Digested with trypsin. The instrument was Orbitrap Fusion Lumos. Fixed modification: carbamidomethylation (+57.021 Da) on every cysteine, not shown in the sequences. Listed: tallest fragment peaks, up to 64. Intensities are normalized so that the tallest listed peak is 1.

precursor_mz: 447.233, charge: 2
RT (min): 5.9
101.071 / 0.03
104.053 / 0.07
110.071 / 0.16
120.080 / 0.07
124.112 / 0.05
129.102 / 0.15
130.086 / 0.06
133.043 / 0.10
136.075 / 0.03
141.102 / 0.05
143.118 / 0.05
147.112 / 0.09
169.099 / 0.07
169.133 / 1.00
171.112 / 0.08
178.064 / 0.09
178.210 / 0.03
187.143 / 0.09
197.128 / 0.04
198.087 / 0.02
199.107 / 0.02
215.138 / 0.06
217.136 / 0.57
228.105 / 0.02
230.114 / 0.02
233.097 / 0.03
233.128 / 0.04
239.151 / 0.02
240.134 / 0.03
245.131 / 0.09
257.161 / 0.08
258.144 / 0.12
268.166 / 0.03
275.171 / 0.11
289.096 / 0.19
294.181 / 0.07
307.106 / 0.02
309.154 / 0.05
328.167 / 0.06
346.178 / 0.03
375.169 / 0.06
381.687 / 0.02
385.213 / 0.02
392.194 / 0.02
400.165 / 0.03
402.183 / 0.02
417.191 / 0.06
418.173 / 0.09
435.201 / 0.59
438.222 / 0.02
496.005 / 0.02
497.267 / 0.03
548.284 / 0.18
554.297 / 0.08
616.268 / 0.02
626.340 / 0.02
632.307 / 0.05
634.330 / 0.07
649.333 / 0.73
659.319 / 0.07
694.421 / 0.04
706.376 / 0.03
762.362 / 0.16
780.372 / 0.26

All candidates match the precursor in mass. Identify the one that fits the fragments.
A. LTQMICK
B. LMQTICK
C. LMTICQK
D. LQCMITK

Select C (LMTICQK).

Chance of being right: 99%
Assignments:
101.071,imm(Q)
104.053,imm(M)
129.102,y1-H2O
130.086,y1-NH3
133.043,imm(C(cam))
147.112,y1
187.143,int TI-CO
197.128,int TI-H2O
215.138,int TI
217.136,a2
233.097,int MT
245.131,b2
257.161,y2-H2O
258.144,y2-NH3
275.171,y2
289.096,int CQ
328.167,b3-H2O
346.178,b3
375.169,int TIC
381.687,y6-H2O(2+)
417.191,y3-H2O
418.173,y3-NH3
435.201,y3
438.222,precursor-H2O(2+)
548.284,y4
632.307,y5-NH3
649.333,y5
762.362,y6-H2O
780.372,y6